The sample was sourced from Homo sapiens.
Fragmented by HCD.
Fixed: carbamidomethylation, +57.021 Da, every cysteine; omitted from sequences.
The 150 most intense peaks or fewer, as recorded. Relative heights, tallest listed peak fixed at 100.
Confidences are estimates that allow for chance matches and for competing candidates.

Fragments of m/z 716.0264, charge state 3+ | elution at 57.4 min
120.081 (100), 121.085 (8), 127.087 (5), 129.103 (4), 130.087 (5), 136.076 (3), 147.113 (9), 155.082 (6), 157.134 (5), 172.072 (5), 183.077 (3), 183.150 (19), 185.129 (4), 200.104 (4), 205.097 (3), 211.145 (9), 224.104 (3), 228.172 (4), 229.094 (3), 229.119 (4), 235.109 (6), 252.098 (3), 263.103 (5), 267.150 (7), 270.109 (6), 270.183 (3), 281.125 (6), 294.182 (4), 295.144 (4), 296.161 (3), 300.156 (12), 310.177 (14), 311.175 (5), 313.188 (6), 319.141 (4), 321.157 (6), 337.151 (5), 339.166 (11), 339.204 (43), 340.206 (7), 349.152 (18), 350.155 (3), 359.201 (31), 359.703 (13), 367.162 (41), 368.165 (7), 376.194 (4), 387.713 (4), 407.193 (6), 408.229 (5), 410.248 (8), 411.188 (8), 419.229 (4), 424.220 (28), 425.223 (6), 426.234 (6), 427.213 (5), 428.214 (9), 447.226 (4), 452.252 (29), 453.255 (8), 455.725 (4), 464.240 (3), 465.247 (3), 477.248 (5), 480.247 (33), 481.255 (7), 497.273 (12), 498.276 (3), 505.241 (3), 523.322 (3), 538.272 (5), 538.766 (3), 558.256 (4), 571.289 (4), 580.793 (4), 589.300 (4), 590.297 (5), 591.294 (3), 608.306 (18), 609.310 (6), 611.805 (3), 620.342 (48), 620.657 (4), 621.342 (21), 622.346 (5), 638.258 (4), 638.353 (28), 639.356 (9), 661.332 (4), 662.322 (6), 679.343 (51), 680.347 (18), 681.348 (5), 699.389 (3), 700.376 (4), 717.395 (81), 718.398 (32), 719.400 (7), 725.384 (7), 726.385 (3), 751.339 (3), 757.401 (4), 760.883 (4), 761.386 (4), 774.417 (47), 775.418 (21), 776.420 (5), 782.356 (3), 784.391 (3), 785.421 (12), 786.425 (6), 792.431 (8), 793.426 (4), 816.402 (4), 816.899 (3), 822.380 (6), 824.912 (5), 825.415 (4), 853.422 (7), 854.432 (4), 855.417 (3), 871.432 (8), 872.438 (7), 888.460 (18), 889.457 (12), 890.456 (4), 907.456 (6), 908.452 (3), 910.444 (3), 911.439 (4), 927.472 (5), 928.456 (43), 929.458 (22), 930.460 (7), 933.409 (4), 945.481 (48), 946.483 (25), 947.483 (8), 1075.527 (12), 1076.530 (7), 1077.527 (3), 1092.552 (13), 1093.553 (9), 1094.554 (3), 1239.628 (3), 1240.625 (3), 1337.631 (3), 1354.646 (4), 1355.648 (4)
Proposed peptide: (-17.03)-QASPLQALDFFGNGPPVNYK
Confidence: near certain, 99%
Mods: cyclisation to pyroglutamate on the N-terminus
Molecular formula: C100H144N24O29
Precursor mass error: +2.0 ppm
Intensity explained: 77%
Bond coverage: 17 of 19
Species: Homo sapiens
Precursor neutral mass: 2145.057 Da
Fragment annotation:
mz,ion
147.113,y1
310.177,y2
424.220,y3
620.342,y5
359.201,y6++
774.417,y7
387.713,y7++
888.460,y8
945.481,y9
1092.552,y10
1239.628,y11
1354.646,y12
183.077,b2
270.109,b3
367.162,b4
480.247,b5
608.306,b6
679.343,b7
792.431,b8
907.456,b9
129.103,y1-H2O
130.087,y1-NH3
407.193,y3-NH3
871.432,y8-NH3
928.456,y9-NH3
1075.527,y10-NH3
611.805,y11-NH3++
1337.631,y12-NH3
760.883,y14-H2O++
824.912,y15-H2O++
252.098,b3-H2O
349.152,b4-H2O
590.297,b6-H2O
661.332,b7-H2O
662.322,b7-NH3
155.082,a2
339.166,a4
452.252,a5
157.134,int. AL-CO
172.072,int. GN
183.150,int. PL-CO
185.129,int. AL
200.104,int. QA
205.097,int. FG
211.145,int. PL
229.094,int. GNG
229.119,int. LD
235.109,int. DF-CO
263.103,int. DF
267.150,int. FF-CO
294.182,int. PPV
295.144,int. FF
300.156,int. ALD
311.175,int. PVN
313.188,int. LQA
319.141,int. FGN
339.204,int. PLQ
426.234,int. SPLQ
428.214,int. QALD
447.226,int. ALDF
523.322,int. PLQAL
571.289,int. PPVNY
638.353,int. PLQALD
120.081,imm(F)
136.076,imm(Y)
121.085,imm(F) M+1
340.206,int. PLQ M+1
350.155,b4-H2O M+1
359.703,y6++ M+1
368.165,b4 M+1
425.223,y3 M+1
453.255,a5 M+1
609.310,b6 M+1
621.342,y5 M+1
622.346,y5 M+2
639.356,int. PLQALD M+1
680.347,b7 M+1
681.348,b7 M+2
761.386,y14-H2O++ M+1
775.418,y7 M+1
776.420,y7 M+2
825.415,y15-H2O++ M+1
872.438,y8-NH3 M+1
889.457,y8 M+1
890.456,y8 M+2
908.452,b9 M+1
929.458,y9-NH3 M+1
930.460,y9-NH3 M+2
946.483,y9 M+1
947.483,y9 M+2
1076.530,y10-NH3 M+1
1077.527,y10-NH3 M+2
1093.553,y10 M+1
1094.554,y10 M+2
1240.625,y11 M+1
1355.648,y12 M+1